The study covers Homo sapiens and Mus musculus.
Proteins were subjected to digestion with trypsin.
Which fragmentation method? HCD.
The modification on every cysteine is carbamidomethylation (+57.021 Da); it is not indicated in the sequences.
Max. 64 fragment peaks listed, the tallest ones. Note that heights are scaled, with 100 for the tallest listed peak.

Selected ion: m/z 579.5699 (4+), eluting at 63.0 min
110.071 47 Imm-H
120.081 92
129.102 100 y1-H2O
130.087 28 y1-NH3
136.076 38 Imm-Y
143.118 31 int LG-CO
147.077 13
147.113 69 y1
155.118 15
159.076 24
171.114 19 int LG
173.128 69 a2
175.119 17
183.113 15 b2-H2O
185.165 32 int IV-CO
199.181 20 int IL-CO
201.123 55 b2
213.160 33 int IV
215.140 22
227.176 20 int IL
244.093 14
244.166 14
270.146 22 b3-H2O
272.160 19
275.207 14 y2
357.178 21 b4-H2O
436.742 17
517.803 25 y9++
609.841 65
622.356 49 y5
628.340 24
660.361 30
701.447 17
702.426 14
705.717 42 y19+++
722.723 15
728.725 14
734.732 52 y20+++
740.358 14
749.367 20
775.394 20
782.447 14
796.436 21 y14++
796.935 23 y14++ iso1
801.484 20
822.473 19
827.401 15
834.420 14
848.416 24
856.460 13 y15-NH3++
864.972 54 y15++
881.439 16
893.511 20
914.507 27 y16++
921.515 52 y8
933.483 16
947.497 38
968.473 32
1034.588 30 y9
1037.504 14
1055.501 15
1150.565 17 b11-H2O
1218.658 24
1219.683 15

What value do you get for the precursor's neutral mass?
Computed: 2314.250 Da. Method: (m/z − 1.00728) × 4.

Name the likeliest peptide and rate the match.
- LSSSIVHEIDSILGNKPYSKK (confidence 99%)